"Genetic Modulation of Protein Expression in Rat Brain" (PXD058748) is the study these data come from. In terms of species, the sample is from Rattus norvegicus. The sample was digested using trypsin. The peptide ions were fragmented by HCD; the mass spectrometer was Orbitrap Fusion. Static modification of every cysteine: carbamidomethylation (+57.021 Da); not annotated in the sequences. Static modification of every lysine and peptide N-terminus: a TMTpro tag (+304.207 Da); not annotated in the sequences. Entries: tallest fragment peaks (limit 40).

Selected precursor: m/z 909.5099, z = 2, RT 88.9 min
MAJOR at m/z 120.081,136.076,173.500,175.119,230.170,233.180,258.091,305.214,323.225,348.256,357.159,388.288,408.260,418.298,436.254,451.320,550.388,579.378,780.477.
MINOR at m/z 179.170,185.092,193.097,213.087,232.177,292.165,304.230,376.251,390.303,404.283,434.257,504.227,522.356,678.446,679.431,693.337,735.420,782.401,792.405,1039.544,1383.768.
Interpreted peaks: 451.320 = y(1)+; 550.388 = y(2)+; 679.431 = y(3)+; 780.477 = y(4)+; 436.254 = b(1)+; 693.337 = b(3)+; 792.405 = b(4)+; 408.260 = a(1)+; 357.159 = internal PCV; 504.227 = internal PCVF; 120.081 = imm. F; 305.214 = tag ion
Best candidate: MPCVFVTEVK 99%
Elemental formula: C70[13C]14H138N14[15N]4O21S2 | Monoisotopic mass: 1817.0076 Da | Precursor mass error: -1.3 ppm | Intensity explained: 48% | Backbone bonds with an ion: 7 of 9 | Residues the ladder does not order: P2-C3, F5-V6